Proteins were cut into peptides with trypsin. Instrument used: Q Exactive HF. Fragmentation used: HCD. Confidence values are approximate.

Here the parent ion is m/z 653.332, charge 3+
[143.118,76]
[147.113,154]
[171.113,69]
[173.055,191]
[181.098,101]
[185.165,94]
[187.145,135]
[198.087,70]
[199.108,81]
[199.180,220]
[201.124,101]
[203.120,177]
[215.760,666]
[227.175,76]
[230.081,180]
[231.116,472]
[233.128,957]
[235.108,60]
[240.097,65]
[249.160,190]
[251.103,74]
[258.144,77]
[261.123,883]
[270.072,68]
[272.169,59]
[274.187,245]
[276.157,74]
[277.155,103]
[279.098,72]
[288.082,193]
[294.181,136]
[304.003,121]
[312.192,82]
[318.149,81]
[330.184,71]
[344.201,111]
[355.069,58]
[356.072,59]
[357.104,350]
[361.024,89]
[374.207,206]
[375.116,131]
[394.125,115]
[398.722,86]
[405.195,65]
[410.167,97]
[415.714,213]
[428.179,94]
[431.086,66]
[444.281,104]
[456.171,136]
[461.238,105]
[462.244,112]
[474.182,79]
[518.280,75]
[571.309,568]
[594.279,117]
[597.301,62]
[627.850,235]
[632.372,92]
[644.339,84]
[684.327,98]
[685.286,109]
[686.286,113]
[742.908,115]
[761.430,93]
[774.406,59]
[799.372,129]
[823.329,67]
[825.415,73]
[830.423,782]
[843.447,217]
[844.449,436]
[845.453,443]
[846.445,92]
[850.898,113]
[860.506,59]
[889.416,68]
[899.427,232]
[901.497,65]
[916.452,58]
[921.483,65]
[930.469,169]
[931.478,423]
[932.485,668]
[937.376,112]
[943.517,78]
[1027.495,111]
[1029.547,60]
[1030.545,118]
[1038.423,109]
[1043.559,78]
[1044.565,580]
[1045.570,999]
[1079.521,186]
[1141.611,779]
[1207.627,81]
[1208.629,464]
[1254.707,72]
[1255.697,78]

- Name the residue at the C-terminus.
  Residue: lysine (K).

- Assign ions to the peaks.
  147.113 -> y1 +K, 830.423 -> y7, 415.714 -> y7++, 943.517 -> y8 +I, 1044.565 -> y9 +T, 1141.611 -> y10 +P, 571.309 -> y10++, 1254.707 -> y11 +L, 627.850 -> y11++, 742.908 -> y13++ +MV, 173.055 -> b2 +N[+0.9840]G, 288.082 -> b3 +D, 375.116 -> b4 +S, 474.182 -> b5 +V, 270.072 -> b3-H2O, 357.104 -> b4-H2O, 456.171 -> b5-H2O, 686.286 -> b7-H2O, 799.372 -> b8-H2O, 294.181 -> internal LPT-H2O, 312.192 -> internal LPT, 318.149 -> internal SVM, 330.184 -> internal VMV, 344.201 -> internal MVL

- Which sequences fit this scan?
  1) N[+0.9840]GDSVMVLPTIPEEEAKK (99%)